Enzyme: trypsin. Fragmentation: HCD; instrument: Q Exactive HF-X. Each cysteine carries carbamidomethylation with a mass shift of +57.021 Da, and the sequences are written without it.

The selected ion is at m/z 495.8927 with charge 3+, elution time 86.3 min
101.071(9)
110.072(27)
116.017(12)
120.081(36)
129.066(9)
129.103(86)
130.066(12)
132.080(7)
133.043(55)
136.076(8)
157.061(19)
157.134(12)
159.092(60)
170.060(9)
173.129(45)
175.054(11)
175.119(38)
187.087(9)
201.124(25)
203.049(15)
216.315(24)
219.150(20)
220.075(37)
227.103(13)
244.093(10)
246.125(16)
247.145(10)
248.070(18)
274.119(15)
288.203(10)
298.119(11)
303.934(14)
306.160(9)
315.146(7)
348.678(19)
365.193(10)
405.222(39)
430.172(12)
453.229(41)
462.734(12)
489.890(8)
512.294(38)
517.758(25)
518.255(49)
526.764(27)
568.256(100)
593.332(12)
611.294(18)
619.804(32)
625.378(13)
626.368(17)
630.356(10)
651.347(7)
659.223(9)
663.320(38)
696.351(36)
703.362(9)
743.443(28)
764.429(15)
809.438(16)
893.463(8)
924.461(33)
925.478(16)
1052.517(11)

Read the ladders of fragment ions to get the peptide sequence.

The precursor appears at m/z 495.8927 with charge 3+; its neutral mass is 1484.656 Da.

y ions: C-terminus first, starting mass water plus a proton (19.018):
y1 175.119: +156.101 = R
y2 306.160: +131.041 = M
y3 453.229: +147.069 = F
y4 568.256: +115.027 = D
y5 696.351: +128.095 = K
y6 809.438: +113.087 = L/I
y7 924.461: +115.023 = D
y8 1052.517: +128.056 = Q
Final y -> MH+: 433.15 = an unread stretch

That gives [433.15 Da]QDLKDFMR; these steps do not settle the rest. Leu and Ile weigh the same, so both are written L.

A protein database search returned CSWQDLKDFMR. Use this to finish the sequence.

433.15 Da is C[+57.0215]SW, whose residues add up to 433.142.
Total: 1484.654 Da calculated, 1484.656 Da from the precursor.

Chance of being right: 99%
Peak identities: imm. Q at 101.071 | imm. F at 120.081 | a1 at 133.043 | imm. W at 159.092 | y1 at 175.119 | a2 at 220.075 | internal-QD at 244.093 | internal-SW-CO at 246.125 | b2 at 248.070 | internal-SW at 274.119 | y2 at 306.160 | internal-WQ at 315.146 | y5^2 at 348.678 | y6^2 at 405.222 | internal-WQD at 430.172 | y3 at 453.229 | y7^2 at 462.734 | prec-H2O^3 at 489.890 | y8-H2O^2 at 517.758 | y8-NH3^2 at 518.255 | y8^2 at 526.764 | y4 at 568.256 | y9-NH3^2 at 611.294 | y9^2 at 619.804 | b5-H2O at 659.223 | y10^2 at 663.320 | y5 at 696.351 | y6 at 809.438 | y7 at 924.461 | y8 at 1052.517